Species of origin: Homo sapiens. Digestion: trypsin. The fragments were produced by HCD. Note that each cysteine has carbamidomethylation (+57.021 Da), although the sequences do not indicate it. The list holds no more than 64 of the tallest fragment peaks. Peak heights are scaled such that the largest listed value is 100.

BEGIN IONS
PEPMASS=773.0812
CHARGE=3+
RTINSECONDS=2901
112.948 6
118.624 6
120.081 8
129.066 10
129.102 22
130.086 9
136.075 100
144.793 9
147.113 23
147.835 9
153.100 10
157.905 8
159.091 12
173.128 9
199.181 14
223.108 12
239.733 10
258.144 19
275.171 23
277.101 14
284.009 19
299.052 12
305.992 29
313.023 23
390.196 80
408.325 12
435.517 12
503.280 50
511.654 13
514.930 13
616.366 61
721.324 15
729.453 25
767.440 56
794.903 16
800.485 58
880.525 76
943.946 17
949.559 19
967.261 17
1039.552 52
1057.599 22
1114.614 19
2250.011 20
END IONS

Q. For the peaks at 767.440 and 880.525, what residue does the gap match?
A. Taking the difference yields 113.085, in agreement with leucine or isoleucine (L/I), residue mass 113.084.

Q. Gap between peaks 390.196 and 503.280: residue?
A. The distance between the peaks is 113.084, which fits the residue mass of leucine or isoleucine (L/I), 113.084.

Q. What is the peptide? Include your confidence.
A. LDRPTIALCYGEQALIIDQK
Confidence: 99%

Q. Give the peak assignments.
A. imm Y 136.075, y3 390.196, b8 880.525, y5 616.366, y7 800.485, b7 767.440, y4 503.280, y6 729.453, y2 275.171, y1 147.113, y9 1057.599, y1-H2O 129.102, y2-NH3 258.144, y10 1114.614, b14^2+ 794.903, y1-NH3 130.086

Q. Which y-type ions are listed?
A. y1, y2, y3, y4, y5, y6, y7, y9 and y10.

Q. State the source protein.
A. Inactive peptidyl-prolyl cis-trans isomerase FKBP6 (FKBP6, O75344), residues 232 to 251.

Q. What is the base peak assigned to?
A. The peak at m/z 136.075 is assigned to imm Y, which represents the immonium ion of tyrosine.